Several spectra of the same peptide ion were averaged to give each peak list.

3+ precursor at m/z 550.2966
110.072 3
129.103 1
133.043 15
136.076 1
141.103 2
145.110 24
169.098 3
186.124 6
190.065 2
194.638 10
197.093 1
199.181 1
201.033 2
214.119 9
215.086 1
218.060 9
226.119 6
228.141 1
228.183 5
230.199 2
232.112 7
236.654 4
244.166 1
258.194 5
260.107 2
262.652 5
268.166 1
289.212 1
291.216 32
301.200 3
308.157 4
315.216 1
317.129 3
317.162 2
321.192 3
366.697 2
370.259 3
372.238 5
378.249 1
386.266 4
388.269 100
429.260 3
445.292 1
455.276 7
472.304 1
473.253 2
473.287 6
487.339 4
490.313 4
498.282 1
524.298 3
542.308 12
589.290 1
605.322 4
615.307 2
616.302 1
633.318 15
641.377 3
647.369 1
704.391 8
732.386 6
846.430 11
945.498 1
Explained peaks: 291.216 -> y1 +K(itraq4), 388.269 -> y2 +P, 194.638 -> y2++, 487.339 -> y3 +V, 647.369 -> y4 +C(cam), 704.391 -> y5 +G, 258.194 -> b1 +(itraq4)-L, 315.216 -> b2 +G, 372.238 -> b3 +G, 473.287 -> b4 +T, 633.318 -> b5 +C(cam), 732.386 -> b6 +V, 846.430 -> b7 +N, 945.498 -> b8 +V, 370.259 -> y2-H2O, 186.124 -> y2-NH3++, 455.276 -> b4-H2O, 615.307 -> b5-H2O, 230.199 -> a1, 445.292 -> a4, 605.322 -> a5, 190.065 -> internal-GC(cam)-CO, 214.119 -> internal-VN, 218.060 -> internal-GC(cam), 232.112 -> internal-C(cam)V-CO, 260.107 -> internal-C(cam)V, 317.129 -> internal-VGC(cam), 133.043 -> immonium C(cam), 145.110 -> tag ion, 616.302 -> b5-H2O isotope
Call: (itraq4)-LGGTC(cam)VNVGC(cam)VPK(itraq4) (0.60); alternatively (itraq4)-IGGTC(cam)VNVGC(cam)VPK(itraq4) (0.35)

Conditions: The sample analysed here came from Plasmodium falciparum. The peptide ions were fragmented by HCD.